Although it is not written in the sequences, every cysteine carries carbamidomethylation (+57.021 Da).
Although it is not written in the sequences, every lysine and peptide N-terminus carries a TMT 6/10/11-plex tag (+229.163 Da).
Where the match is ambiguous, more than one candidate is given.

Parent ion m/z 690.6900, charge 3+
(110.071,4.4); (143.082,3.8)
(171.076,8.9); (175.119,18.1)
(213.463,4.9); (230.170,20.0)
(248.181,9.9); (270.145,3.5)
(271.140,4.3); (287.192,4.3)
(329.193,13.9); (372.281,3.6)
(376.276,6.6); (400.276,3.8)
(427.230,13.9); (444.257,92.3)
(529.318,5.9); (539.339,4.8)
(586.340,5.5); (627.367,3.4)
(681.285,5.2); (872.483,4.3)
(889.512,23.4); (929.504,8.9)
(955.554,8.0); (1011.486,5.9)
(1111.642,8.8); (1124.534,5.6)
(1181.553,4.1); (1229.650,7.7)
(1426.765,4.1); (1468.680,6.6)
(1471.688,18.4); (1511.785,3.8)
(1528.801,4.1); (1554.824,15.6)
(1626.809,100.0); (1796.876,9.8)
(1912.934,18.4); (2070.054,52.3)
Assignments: 175.119 = y1 +R, 444.257 = y4 +P(+15.99)GV, 1011.486 = y10, 1124.534 = y11 +P(+15.99), 1181.553 = y12 +G, 287.192 = b1 +G, 400.276 = b2 +I, 529.318 = b3 +E, 586.340 = b4 +G, 889.512 = b6 +FR, 1229.650 = b10, 1511.785 = b13 +PQG, 1626.809 = b14 +D, 1796.876 = b16 +P(+15.99)G, 427.230 = y4-NH3, 271.140 = y5-H2O 2+, 872.483 = b6-NH3, 929.504 = b7-NH3, 372.281 = a2, 2070.054 = precursor, 143.082 = GP(+15.99)-CO internal, 171.076 = GP(+15.99) internal, 270.145 = P(+15.99)GV internal, 230.170 = whole tag
Call: GIEGFRGP(+15.99)P(+15.99)GPQGDP(+15.99)GVR (medium, 75%); else something else (very low, 25%)

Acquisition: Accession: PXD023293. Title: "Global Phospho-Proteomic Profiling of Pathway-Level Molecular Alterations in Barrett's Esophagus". Sample organism: Homo sapiens. Biopsies lysed in 8 M urea, homogenized, reduced/alkylated, trypsin digested, TMT-11plex labelled and pooled; offline reverse-phase fractionation (discovery cohort); TiO2 phosphopeptide enrichment; Easy nLC 1200 nanoflow LC on Q Exactive HF-X, HCD; MaxQuant search. Sample details: material: esophageal biopsy; multiplexed: Barrett's esophagus, paired adjacent normal and non-Barrett's control biopsies. Peptides were produced with trypsin as the protease. Instrument: Q Exactive HF-X. The software merged each recognised isotope cluster into one peak at charge 1.